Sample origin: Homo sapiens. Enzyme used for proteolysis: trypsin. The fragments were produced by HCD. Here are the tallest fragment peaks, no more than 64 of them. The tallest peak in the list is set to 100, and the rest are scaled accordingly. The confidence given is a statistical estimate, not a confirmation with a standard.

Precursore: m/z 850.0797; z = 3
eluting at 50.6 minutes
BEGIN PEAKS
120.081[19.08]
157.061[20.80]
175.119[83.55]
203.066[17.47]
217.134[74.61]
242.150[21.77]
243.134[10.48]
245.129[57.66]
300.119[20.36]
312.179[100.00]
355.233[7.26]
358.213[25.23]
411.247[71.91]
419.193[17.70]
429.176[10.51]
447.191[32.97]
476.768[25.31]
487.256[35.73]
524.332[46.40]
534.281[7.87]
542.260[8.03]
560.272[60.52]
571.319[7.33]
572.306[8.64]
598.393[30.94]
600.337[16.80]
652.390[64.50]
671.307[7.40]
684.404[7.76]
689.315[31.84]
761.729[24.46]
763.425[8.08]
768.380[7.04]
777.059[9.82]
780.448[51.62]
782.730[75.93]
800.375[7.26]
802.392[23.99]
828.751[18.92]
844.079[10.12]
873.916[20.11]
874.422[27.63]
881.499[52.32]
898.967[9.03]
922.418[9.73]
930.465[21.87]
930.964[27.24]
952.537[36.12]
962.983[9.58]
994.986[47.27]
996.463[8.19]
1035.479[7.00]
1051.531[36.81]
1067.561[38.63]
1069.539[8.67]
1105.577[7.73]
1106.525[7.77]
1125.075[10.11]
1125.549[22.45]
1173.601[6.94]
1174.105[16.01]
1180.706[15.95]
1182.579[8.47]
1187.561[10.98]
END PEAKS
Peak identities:
ion	m/z
y2	312.179
y1	175.119
y19+++	782.730
PF-CO internal	217.134
y3	411.247
y5	652.390
b5	560.272
PF internal	245.129
y7	881.499
y6	780.448
y16++	994.986
y4	524.332
y9	1067.561
y17++	1051.531
y8	952.537
PFLE internal	487.256
b4	447.191
b6	689.315
y14++ M+1	874.422
y15++ M+1	930.964
y8++	476.768
PFL internal	358.213
b7	802.392
y15++	930.465
QL internal	242.150
b3	300.119
y14++	873.916
imm F	120.081
precursor-CH4SO+++	828.751
a4	419.193
b2	203.066
PFLEI internal	600.337
y19++ M+1	1174.105
b20++	1187.561
b4-H2O	429.176
LE internal	243.134
precursor-H2O+++	844.079
y18++	1125.075
y16-CH4SO++	962.983
y10	1182.579
y6-NH3	763.425
b5-H2O	542.260
y9++	534.281
b9	1105.577
b6-H2O	671.307
y19++	1173.601
Best candidate: SDPFLEIFRM(+15.99)NDDATQQLVHR, probability 99%
Mods: oxidation on M10 | Formula: C110H170N32O36S | Error: -0.1 ppm | Matched intensity: 87% | Bond coverage: 17 of 20 | Taxon: Homo sapiens | Precursor neutral mass: 2547.217 Da